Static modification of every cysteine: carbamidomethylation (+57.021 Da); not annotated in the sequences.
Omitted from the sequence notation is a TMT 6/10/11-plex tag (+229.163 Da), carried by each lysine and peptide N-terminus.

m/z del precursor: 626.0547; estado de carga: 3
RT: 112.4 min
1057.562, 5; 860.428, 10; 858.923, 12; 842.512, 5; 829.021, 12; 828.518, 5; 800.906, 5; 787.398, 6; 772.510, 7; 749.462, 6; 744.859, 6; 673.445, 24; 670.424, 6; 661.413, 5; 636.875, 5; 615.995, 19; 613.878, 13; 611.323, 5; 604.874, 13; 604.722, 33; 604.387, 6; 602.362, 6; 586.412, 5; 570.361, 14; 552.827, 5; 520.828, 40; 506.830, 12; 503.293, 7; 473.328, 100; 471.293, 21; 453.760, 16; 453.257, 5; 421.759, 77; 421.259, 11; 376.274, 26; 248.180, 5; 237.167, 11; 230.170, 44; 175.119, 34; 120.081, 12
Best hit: M(ox)KGDVVVSLPK
Estimated confidence: 0.99
Modified residues: oxidation on M1
Monoisotopic mass: 1875.1472 Da
Mass error: -2.6 ppm
Backbone bonds with an ion: 7 of 10
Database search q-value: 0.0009
Neutral mass: 1875.142 Da
Stretches of unproven order: M1-D4
Marked peaks:
intact tag 230.170
y2^2+ 237.167
y1 376.274
b4^2+ 453.760
y2 473.328
b5^2+ 503.293
b6^2+ 552.827
y3 586.412
b7^2+ 602.362
precursor-CH4SO^3+ 604.722
b8-H2O^2+ 636.875
y4 673.445
y5 772.510
b4-CH4SO 842.512

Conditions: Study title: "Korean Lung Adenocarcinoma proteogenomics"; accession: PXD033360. The sample under study is from Homo sapiens. Experimental condition: material: lung tissue; clinical group: never-smoker lung adenocarcinoma without EGFR or ALK alteration; extract: tryptic peptides, high-pH reversed-phase fraction, global proteome; fraction: 12. Enzyme: trypsin. Fragmentation was carried out by HCD, with Q Exactive as the instrument.